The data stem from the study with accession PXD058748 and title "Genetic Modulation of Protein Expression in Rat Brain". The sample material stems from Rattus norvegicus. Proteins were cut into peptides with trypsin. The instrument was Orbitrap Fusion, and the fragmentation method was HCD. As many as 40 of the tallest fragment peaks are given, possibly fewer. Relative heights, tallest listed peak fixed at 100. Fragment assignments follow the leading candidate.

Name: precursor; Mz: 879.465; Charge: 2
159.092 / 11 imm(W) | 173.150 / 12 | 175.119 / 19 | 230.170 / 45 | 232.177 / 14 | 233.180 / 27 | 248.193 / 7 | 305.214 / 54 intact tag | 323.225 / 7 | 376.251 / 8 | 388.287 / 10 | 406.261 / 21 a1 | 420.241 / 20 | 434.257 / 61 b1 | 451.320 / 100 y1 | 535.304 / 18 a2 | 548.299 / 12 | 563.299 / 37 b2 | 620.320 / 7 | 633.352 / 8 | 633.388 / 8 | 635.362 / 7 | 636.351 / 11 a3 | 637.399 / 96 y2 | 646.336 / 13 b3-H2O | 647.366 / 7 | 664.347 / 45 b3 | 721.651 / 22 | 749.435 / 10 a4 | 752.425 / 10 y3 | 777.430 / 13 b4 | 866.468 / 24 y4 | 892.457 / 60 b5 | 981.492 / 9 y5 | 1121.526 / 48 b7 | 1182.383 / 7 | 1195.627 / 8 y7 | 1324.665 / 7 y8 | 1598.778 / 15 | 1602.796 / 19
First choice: [TMTpro]-EETLDNDWK[TMTpro]
Estimated confidence: confident, 99%
Modified residues: a TMTpro tag on the N-terminus and a TMTpro tag on K9
Formula: C65[13C]14H122N14[15N]4O26
Calculated mass: 1756.9129 Da
Backbone bonds with an ion: 8 of 8
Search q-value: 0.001
Precursor neutral mass: 1756.915 Da